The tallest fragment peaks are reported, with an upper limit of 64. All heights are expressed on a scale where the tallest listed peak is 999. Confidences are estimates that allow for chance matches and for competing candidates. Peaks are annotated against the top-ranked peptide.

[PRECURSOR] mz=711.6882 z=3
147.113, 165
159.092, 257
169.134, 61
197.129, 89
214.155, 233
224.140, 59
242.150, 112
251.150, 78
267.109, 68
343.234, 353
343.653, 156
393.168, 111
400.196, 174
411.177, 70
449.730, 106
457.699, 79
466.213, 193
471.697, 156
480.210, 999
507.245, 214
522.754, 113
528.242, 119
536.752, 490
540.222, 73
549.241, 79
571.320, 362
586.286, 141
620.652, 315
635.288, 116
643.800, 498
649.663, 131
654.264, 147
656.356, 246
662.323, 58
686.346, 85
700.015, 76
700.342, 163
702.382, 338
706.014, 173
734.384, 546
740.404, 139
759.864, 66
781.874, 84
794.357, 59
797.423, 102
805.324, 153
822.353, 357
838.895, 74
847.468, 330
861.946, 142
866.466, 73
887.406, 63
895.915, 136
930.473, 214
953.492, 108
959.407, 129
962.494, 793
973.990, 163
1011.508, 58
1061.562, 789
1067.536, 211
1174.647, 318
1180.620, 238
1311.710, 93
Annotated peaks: y1 = 147.11 | imm(W) = 159.09 | internal PV-CO = 169.13 | internal PV = 197.13 | internal HL = 251.15 | internal HE = 267.11 | y3 = 343.23 | b3-H2O = 393.17 | b3 = 411.18 | b8-NH3(2+) = 471.70 | b8(2+) = 480.21 | b9-NH3(2+) = 528.24 | b9(2+) = 536.75 | b4 = 540.22 | y6 = 571.32 | b10(2+) = 586.29 | y17(3+) = 620.65 | b11-NH3(2+) = 635.29 | b11(2+) = 643.80 | y18(3+) = 649.66 | b5 = 654.26 | y12(2+) = 656.36 | b12(2+) = 700.34 | prec-NH3(3+) = 706.01 | y7 = 734.38 | y14(2+) = 740.40 | b13(2+) = 781.87 | a7 = 794.36 | y15(2+) = 797.42 | b7-NH3 = 805.32 | b7 = 822.35 | b15(2+) = 838.90 | y8 = 847.47 | y16(2+) = 861.95 | b16-NH3(2+) = 887.41 | b16(2+) = 895.92 | y17(2+) = 930.47 | b8 = 959.41 | y9 = 962.49 | y18(2+) = 973.99 | y10 = 1061.56 | y11 = 1174.65 | y12 = 1311.71
Hits: {"WSHENPAHLVDIYGGNPVK": "firm, 99%"}
Elemental formula: C97H141N27O28 | Mass error: -0.5 ppm | Bonds covered: 15 of 18 | Protein match: Staphylococcal nuclease domain-containing protein 1 (Tudor-SN, Q9W0S7) | Position in protein: 180-198 | Protein's organism: Drosophila melanogaster | Measured neutral mass: 2132.043 Da | Residues the ladder does not order: P6-A7, P17-V18

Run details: Species of origin: Drosophila melanogaster. Conditions of this sample: strain: S2R+; material: cells; genotype: control knockdown (lacZ dsRNA). Protease for the digest: trypsin. Measured on Q Exactive Plus (HCD).